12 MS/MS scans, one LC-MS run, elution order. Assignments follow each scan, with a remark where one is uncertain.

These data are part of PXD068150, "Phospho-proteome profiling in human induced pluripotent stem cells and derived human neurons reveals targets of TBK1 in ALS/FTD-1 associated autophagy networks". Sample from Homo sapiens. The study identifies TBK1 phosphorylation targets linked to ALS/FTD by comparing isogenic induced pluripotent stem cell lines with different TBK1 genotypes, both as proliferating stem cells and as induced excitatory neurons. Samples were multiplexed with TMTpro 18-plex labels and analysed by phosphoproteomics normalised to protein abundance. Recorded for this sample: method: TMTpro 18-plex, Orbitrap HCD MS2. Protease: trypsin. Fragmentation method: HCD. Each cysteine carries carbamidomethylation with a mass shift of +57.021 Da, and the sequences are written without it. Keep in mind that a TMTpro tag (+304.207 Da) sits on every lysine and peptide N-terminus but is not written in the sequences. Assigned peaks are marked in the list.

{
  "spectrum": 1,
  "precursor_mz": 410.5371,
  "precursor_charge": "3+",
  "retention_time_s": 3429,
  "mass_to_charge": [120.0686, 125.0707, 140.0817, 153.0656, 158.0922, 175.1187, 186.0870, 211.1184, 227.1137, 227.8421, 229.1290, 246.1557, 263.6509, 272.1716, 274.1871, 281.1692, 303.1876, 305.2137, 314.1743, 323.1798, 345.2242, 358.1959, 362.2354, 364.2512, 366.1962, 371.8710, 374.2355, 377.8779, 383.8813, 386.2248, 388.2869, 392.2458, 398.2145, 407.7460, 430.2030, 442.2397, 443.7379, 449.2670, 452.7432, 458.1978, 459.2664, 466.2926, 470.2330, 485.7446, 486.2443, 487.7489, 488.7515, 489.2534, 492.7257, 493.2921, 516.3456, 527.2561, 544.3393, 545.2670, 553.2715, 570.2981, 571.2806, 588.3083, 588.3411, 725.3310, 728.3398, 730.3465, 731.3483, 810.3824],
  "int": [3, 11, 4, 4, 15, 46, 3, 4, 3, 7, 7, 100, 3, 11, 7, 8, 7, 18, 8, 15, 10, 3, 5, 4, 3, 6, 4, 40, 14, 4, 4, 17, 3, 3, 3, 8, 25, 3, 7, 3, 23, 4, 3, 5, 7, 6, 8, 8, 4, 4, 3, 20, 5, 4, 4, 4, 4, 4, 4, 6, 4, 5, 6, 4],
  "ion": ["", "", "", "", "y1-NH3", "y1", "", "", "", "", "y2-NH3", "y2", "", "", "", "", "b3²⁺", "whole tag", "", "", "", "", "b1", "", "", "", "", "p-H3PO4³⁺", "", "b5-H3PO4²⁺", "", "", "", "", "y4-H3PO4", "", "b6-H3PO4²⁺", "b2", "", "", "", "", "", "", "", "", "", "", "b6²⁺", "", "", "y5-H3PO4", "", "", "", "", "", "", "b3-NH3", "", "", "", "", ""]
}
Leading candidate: GSRPS[Phospho]DAR
Estimated confidence: 99%
Other possibilities: nothing close
Mods: phosphorylation on S5; Monoisotopic mass: 1228.5886 Da; Cleavages seen: 5 of 7; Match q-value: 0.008

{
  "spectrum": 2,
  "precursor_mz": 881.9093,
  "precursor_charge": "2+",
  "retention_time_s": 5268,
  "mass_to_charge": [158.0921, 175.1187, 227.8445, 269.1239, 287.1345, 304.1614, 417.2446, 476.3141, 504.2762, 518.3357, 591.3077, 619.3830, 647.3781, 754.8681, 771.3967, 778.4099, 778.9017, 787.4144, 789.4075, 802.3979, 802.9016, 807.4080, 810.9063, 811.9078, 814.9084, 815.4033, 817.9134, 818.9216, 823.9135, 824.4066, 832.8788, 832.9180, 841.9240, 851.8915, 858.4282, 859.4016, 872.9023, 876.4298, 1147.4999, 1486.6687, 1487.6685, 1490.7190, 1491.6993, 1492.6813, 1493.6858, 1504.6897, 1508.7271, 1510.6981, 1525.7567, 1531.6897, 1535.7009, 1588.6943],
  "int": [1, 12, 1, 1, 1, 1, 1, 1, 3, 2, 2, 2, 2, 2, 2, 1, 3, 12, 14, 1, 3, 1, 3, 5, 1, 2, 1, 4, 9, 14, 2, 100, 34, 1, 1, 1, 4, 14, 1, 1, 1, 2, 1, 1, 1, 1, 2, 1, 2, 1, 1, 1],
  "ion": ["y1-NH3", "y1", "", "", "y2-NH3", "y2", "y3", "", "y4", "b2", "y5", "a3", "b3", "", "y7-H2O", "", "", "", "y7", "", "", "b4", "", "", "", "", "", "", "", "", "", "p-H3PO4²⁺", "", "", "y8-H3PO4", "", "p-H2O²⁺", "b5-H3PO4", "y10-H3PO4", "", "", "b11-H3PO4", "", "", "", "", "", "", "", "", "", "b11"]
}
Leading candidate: GRECS[Phospho]PTSSLER
Estimated confidence: 99%
Other possibilities: nothing close
Mods: phosphorylation on S5; Monoisotopic mass: 1761.8042 Da; Cleavages seen: 9 of 11; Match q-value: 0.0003

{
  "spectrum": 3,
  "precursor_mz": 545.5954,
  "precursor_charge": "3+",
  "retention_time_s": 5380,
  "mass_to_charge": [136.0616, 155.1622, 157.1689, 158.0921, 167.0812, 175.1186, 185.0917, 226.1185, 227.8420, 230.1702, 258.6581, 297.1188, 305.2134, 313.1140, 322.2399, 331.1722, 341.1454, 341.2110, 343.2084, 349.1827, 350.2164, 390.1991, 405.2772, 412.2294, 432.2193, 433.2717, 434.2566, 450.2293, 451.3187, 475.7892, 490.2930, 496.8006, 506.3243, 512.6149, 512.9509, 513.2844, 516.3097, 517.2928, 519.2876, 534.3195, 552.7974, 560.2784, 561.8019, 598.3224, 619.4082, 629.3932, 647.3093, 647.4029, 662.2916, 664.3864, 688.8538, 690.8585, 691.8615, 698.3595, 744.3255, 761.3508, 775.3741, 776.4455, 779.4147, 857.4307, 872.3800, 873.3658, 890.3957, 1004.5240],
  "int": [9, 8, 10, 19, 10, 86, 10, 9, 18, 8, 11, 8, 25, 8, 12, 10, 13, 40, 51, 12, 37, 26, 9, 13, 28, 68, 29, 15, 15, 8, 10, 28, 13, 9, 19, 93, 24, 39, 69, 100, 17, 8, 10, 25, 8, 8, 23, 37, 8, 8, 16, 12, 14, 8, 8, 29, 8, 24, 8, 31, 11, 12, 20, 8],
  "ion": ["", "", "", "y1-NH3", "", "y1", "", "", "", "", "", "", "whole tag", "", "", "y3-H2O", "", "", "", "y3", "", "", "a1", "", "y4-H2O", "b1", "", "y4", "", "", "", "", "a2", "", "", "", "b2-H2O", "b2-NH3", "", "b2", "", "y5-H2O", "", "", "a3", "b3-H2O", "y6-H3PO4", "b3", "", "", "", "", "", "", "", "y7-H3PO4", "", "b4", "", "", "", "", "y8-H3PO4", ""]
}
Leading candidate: QTLENS[Phospho]QTSSR
Estimated confidence: 60%
Other possibilities: QTLENSQT[Phospho]SSR - 25%; QTLENSQTSS[Phospho]R - 10%
Too few site-determining ions to place the modification firmly.

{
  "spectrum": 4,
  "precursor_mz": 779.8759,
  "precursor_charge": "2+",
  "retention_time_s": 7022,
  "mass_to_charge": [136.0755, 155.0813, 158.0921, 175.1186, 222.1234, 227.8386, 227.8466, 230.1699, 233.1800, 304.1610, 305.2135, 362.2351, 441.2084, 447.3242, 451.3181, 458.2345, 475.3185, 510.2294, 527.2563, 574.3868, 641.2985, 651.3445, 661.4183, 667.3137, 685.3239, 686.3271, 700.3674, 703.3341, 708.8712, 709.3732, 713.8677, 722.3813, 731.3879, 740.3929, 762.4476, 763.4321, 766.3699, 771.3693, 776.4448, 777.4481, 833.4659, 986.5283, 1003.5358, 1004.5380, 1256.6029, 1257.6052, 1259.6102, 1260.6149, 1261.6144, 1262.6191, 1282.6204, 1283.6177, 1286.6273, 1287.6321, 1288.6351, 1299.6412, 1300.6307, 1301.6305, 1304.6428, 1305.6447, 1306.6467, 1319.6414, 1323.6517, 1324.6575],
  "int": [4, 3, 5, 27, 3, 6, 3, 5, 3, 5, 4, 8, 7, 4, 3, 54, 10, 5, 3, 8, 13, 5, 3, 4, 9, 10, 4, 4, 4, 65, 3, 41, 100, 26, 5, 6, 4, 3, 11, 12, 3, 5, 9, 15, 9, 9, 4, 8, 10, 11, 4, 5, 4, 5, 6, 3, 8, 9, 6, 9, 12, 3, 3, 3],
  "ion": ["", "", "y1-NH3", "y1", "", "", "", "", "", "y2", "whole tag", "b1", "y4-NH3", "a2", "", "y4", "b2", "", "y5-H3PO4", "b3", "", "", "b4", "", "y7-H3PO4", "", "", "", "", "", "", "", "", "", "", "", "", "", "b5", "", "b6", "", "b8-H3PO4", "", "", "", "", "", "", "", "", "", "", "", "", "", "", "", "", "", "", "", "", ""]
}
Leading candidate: GLVSDGTS[Phospho]PGER
Estimated confidence: 95%
Other possibilities: nothing close
Mods: phosphorylation on S8; Monoisotopic mass: 1557.7361 Da; Cleavages seen: 9 of 11

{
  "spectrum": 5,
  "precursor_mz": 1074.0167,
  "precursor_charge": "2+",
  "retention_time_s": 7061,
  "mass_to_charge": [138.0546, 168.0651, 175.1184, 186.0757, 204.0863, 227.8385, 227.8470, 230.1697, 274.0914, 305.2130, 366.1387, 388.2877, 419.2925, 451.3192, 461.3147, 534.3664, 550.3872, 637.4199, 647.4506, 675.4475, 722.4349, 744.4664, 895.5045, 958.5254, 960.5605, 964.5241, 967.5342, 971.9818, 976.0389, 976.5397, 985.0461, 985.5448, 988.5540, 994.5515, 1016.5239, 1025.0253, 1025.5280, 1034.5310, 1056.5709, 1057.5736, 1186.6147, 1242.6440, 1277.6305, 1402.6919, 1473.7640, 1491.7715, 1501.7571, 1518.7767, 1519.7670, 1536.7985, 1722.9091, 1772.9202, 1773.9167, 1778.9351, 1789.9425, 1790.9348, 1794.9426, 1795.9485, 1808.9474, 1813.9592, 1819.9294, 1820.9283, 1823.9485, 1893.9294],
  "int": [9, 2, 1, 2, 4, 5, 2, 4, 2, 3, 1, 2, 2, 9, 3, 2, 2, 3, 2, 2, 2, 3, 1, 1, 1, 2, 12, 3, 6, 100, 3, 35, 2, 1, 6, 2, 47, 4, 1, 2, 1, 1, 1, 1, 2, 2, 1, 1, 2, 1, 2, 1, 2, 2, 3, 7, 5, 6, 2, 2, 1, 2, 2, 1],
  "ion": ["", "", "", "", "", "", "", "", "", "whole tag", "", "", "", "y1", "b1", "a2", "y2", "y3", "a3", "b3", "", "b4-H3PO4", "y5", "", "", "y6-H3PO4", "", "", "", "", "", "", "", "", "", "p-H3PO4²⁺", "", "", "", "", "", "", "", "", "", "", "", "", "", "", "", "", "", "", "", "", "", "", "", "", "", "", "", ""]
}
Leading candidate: RTLS[Phospho]NES[Phospho]EESVK
Estimated confidence: 85%
Other possibilities: nothing close
Mods: phosphorylation on S4 and phosphorylation on S7; Monoisotopic mass: 2146.0205 Da; Cleavages seen: 6 of 11; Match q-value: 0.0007

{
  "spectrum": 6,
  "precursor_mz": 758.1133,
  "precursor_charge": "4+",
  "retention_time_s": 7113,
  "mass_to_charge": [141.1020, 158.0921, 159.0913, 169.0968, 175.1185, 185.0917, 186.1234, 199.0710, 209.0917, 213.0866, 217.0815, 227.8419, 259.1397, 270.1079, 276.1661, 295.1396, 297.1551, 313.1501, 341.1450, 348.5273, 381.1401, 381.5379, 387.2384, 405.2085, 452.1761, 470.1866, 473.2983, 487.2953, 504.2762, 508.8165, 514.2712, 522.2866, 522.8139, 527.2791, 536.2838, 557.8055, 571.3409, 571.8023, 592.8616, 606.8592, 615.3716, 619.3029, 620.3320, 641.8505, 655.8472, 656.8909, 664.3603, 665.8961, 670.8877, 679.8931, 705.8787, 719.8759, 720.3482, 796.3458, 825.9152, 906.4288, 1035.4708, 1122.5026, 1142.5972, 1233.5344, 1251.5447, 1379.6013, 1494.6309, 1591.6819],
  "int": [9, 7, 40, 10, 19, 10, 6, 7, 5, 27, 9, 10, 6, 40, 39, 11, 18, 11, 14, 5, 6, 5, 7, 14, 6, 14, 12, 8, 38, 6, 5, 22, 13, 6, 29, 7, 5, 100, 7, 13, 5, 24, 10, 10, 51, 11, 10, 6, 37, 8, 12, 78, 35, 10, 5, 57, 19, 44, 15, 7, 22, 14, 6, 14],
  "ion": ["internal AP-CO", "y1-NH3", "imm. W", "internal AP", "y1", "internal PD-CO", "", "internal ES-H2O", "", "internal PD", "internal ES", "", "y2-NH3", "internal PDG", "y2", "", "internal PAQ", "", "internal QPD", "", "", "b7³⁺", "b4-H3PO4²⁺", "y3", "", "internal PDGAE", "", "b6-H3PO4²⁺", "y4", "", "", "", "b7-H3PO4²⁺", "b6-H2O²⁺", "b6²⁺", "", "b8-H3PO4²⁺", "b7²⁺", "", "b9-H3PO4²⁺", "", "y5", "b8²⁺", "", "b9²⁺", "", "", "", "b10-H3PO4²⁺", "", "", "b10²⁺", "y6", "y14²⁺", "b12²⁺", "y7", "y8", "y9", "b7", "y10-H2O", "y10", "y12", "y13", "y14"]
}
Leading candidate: RRSS[Phospho]TVAPAQPDGAESEWTDVETR
Estimated confidence: 55%
Other possibilities: RRS[Phospho]STVAPAQPDGAESEWTDVETR - 40%
Too few site-determining ions to place the modification firmly.

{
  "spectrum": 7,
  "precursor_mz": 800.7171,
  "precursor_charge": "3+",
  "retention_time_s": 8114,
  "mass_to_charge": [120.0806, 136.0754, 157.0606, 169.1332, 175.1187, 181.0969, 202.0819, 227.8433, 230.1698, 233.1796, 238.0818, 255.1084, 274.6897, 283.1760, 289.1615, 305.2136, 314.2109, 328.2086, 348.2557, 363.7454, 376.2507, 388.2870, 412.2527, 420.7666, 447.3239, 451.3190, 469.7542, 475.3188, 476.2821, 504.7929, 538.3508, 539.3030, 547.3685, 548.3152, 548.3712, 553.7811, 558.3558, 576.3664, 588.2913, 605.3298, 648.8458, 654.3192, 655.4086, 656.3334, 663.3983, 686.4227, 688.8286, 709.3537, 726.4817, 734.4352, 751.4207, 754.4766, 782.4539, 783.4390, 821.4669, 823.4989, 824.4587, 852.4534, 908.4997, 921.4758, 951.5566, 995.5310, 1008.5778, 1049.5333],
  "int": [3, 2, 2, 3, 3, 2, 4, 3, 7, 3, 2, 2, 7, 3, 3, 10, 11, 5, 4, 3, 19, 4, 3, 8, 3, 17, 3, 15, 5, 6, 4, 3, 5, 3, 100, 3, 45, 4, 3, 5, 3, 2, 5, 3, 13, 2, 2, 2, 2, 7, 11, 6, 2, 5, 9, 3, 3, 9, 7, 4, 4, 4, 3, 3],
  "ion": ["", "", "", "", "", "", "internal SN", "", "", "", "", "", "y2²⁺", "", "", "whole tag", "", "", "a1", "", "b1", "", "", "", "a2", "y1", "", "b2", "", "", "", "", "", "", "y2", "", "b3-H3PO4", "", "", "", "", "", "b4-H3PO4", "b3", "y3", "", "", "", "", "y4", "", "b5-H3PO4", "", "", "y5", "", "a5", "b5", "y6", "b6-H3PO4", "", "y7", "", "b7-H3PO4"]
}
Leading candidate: AVT[Phospho]PVS[Phospho]QGSNSSSADPK
Estimated confidence: 95%
Other possibilities: nothing close
Mods: phosphorylation on T3 and phosphorylation on S6; Monoisotopic mass: 2399.1268 Da; Cleavages seen: 11 of 16; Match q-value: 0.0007

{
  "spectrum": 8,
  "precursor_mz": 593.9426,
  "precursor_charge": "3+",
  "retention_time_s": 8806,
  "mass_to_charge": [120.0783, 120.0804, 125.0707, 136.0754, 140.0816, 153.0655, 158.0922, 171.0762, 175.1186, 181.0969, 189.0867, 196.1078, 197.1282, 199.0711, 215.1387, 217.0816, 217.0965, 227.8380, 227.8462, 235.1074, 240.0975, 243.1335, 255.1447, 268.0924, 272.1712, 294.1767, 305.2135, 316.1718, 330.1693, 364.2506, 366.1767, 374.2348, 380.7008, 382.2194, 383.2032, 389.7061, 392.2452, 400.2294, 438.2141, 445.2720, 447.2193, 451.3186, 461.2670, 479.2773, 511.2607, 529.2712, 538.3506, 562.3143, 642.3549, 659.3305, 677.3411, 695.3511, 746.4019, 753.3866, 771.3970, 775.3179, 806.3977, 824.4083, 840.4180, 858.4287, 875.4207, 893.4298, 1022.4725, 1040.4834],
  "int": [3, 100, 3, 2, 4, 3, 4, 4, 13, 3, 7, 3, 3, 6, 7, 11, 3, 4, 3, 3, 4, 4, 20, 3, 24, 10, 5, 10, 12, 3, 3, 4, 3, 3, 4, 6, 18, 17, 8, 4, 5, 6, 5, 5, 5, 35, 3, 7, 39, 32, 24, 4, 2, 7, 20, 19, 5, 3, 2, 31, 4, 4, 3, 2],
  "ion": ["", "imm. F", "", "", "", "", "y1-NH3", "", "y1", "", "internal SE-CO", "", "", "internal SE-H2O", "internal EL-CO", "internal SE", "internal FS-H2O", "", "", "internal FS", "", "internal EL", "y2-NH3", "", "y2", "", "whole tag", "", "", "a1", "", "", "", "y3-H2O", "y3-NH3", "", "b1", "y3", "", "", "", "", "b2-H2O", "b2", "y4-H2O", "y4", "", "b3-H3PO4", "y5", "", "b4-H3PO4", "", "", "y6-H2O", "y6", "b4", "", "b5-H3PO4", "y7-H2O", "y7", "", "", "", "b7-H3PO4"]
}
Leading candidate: SST[Phospho]DFSELEQPR
Estimated confidence: 90%
Other possibilities: SS[Phospho]TDFSELEQPR - 10%
Too few site-determining ions to place the modification firmly.
Mods: phosphorylation on T3; Monoisotopic mass: 1778.8049 Da; Cleavages seen: 10 of 11; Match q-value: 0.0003

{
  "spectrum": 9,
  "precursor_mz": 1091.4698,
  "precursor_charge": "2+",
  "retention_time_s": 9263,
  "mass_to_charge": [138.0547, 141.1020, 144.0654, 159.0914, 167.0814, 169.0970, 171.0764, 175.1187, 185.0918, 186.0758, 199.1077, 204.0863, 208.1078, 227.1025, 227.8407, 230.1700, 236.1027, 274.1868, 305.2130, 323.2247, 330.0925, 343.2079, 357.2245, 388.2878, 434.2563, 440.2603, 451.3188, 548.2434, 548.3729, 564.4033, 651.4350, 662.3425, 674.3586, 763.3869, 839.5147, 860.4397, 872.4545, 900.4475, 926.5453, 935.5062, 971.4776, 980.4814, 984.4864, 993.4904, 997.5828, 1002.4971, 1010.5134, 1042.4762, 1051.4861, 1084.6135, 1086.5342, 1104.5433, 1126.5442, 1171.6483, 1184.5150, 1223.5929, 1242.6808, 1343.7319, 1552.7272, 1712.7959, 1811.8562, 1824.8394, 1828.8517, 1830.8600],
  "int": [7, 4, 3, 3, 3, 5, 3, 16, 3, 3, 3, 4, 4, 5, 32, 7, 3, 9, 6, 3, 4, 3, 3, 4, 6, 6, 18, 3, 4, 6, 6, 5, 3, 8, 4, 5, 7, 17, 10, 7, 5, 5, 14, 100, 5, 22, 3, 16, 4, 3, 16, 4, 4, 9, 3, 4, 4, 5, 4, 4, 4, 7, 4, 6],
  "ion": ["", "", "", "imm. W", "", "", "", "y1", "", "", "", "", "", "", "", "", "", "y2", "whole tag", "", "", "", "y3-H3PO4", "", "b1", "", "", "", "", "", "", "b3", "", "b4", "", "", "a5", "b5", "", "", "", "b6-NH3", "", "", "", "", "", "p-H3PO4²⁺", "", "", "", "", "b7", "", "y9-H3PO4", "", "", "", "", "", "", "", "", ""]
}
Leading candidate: ENNTHPEWS[Phospho]FTT[Phospho]VR
Estimated confidence: 65%
Other possibilities: ENNTHPEWSFT[Phospho]T[Phospho]VR - 25%; ENNTHPEWS[Phospho]FT[Phospho]TVR - 5%
Too few site-determining ions to place the modification firmly.

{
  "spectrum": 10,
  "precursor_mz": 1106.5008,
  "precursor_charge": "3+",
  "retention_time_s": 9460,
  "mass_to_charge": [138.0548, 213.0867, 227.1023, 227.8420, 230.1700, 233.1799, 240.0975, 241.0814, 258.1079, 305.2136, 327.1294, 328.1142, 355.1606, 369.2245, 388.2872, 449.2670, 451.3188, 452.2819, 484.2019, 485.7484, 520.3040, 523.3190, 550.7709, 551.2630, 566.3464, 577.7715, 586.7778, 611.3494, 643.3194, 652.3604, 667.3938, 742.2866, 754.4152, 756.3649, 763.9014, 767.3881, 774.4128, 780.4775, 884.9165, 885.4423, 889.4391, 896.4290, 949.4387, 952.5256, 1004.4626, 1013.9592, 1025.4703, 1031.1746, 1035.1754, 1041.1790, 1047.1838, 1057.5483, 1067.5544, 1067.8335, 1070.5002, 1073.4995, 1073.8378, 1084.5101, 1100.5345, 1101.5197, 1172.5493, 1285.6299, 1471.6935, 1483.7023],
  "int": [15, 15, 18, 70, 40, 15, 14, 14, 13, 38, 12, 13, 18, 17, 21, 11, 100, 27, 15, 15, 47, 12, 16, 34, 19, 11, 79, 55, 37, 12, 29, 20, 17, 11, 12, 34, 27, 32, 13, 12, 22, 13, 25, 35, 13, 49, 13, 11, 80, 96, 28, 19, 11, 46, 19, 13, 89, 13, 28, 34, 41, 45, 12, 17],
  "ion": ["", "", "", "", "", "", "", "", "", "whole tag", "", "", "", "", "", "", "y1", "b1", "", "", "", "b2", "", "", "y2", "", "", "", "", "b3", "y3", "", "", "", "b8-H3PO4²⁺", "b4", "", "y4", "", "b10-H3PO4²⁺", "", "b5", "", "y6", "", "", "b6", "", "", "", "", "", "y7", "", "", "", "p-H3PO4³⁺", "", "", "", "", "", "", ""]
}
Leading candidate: FAEDEEKS[Phospho]ENS[Phospho]SEDGDITDK
Estimated confidence: 50%
Other possibilities: FAEDEEKS[Phospho]ENSS[Phospho]EDGDITDK - 50%
Too few site-determining ions to place the modification firmly.

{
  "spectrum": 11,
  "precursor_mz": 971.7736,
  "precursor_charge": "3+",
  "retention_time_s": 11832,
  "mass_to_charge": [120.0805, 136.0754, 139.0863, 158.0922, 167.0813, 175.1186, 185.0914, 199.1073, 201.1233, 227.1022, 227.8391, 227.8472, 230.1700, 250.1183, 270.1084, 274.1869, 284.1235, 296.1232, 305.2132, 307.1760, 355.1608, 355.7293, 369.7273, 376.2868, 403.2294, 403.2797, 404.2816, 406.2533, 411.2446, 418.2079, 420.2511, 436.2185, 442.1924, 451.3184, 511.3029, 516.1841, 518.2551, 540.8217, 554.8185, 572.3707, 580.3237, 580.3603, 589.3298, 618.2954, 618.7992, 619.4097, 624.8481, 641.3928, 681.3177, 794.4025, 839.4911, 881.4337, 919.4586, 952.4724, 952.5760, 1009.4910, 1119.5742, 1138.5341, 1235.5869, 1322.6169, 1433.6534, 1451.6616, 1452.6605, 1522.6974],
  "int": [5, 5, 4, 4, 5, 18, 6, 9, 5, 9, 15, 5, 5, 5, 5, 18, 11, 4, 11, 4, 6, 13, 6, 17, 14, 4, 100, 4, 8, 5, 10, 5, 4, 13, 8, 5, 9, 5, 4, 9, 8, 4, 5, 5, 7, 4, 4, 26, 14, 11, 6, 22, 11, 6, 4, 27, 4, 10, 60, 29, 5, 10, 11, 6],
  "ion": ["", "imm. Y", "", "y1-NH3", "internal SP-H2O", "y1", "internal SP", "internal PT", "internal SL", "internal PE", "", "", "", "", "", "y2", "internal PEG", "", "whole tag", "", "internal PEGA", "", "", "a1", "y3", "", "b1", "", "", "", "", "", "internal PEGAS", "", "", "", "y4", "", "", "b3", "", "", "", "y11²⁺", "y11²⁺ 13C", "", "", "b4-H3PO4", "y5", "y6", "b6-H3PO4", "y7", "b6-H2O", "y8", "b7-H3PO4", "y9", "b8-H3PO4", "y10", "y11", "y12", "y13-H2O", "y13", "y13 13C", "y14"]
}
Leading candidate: VPAS[Phospho]PTLS[Phospho]SSAESPEGASLYDEVR
Estimated confidence: 50%
Other possibilities: VPAS[Phospho]PTLSS[Phospho]SAESPEGASLYDEVR - 25%; VPAS[Phospho]PTLSSS[Phospho]AESPEGASLYDEVR - 20%
Too few site-determining ions to place the modification firmly.

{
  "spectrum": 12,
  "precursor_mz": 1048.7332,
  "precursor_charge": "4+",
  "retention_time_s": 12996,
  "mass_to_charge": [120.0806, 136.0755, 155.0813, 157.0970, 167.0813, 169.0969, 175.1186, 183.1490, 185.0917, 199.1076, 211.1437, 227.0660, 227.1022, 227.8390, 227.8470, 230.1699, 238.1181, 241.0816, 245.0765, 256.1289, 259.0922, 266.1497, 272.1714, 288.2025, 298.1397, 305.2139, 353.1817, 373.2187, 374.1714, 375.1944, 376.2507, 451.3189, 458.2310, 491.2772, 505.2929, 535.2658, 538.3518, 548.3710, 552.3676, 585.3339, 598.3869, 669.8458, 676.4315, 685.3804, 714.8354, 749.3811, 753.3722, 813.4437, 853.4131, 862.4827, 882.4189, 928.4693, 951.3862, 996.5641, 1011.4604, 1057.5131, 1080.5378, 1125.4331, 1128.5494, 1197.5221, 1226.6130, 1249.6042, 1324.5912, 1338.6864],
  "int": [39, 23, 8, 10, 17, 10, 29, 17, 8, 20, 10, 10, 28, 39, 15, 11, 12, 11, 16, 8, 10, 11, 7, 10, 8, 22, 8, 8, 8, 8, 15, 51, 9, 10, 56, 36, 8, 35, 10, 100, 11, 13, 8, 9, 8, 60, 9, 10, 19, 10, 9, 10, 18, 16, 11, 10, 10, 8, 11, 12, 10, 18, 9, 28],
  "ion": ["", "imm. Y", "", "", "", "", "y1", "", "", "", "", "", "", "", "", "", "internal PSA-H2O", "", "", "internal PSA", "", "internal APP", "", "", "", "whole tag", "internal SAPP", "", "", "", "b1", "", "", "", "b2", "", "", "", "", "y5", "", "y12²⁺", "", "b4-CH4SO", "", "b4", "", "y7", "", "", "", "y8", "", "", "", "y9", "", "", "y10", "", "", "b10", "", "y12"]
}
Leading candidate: AEPM[Oxidation]PSASSAPPAS[Phospho]SLYSS[Phospho]PVNSSAPLAEDIDPELAR
Estimated confidence: 10%
Other possibilities: AEPM[Oxidation]PSASSAPPASS[Phospho]LYSS[Phospho]PVNSSAPLAEDIDPELAR - 10%; AEPM[Oxidation]PSASSAPPASSLYS[Phospho]S[Phospho]PVNSSAPLAEDIDPELAR - 5%; AEPM[Oxidation]PSASSAPPASSLYSS[Phospho]PVNSS[Phospho]APLAEDIDPELAR - 5%
Too few site-determining ions to place the modification firmly.